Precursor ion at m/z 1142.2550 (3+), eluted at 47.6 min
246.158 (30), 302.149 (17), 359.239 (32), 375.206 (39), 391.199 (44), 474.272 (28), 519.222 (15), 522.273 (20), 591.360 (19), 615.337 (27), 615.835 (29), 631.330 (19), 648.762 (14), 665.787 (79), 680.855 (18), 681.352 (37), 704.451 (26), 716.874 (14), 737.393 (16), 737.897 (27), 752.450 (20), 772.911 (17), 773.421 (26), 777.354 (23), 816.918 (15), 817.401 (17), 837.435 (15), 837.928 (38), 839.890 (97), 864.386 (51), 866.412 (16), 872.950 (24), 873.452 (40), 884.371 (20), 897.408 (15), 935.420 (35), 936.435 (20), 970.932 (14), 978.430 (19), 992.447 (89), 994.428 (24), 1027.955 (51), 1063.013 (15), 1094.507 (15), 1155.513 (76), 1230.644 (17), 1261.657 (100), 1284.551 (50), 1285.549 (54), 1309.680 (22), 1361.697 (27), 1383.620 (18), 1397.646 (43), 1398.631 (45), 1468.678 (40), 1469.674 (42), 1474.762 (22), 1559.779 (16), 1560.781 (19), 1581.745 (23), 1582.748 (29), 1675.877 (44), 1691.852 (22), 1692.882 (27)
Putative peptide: ILGAHVIGPNAGEMIAEAVIALEYGASC(pam)EDIAR [0.70]
Neutral mass: 3423.743 Da
Matched peaks: y9 (992.447), y10 (1155.513), y11 M+1 (1285.549), y7 (864.386), y11 (1284.551), y12 (1397.646), y13 M+1 (1469.674), y13 (1468.678), b18(2+) M+1 (873.452), y8 (935.420), y3 (359.239), y2 (246.158), y14 M+1 (1582.748), b13(2+) M+1 (615.835), y4 (474.272), b13(2+) (615.337), b15(2+) M+1 (737.897), b7 (704.451), b18(2+) (872.950), y14 (1581.745), y6 (777.354), b6 (591.360), b14(2+) (680.855), b16(2+) (772.911), b15(2+) (737.393), b17(2+) (837.435)

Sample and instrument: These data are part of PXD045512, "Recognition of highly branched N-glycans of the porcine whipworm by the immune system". The biological source of the sample is Trichuris suis. Proteolysis was carried out with trypsin. Acquisition was done on Q Exactive.